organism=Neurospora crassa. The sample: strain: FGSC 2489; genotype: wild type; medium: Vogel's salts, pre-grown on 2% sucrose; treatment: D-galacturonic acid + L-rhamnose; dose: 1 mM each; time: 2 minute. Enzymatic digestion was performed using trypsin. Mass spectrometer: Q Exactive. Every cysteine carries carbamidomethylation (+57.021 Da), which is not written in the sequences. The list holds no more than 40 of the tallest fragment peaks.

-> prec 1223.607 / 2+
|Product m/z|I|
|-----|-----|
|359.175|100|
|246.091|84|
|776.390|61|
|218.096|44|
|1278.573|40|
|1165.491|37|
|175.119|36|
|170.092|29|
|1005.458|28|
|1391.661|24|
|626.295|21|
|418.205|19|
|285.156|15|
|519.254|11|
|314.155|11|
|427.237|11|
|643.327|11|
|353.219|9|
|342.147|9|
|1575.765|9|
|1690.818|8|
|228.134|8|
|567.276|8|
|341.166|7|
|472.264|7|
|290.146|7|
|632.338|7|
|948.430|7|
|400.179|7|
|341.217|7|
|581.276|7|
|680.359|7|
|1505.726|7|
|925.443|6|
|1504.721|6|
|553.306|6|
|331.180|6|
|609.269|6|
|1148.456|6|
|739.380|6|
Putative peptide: NMILNGIDALIICGGDGSLTGADR
How sure: 99%
PTMs: only the fixed ones | Formula: C101H172N30O36S2 | Explained intensity: 85% | Bond coverage: 17 of 23 | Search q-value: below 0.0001 | From protein: ATP-dependent 6-phosphofructokinase (emp-3, Q7SI23) | Location: 152-175 | Observed mass: 2445.199 Da | Residues whose order the peaks leave open: N1-M2, N5-G6, A9-L10, G15-D16, G17-S18, G21-A22
Explained peaks: 175.12 -> y(1); 218.10 -> a(2); 228.13 -> int LN; 246.09 -> b(2); 285.16 -> int LNG; 290.15 -> y(2); 331.18 -> a(3); 341.17 -> b(3)-H2O; 341.22 -> int ILN; 342.15 -> b(3)-NH3; 359.18 -> b(3); 418.21 -> y(4); 472.26 -> b(4); 519.25 -> y(5); 626.30 -> b(6)-NH3; 632.34 -> y(6); 643.33 -> b(6); 739.38 -> b(7)-NH3; 776.39 -> y(8); 925.44 -> b(9)-NH3; 948.43 -> y(10); 1005.46 -> y(11); 1148.46 -> y(12)-NH3; 1165.49 -> y(12); 1278.57 -> y(13); 1391.66 -> y(14); 1575.77 -> y(16); 1690.82 -> y(17)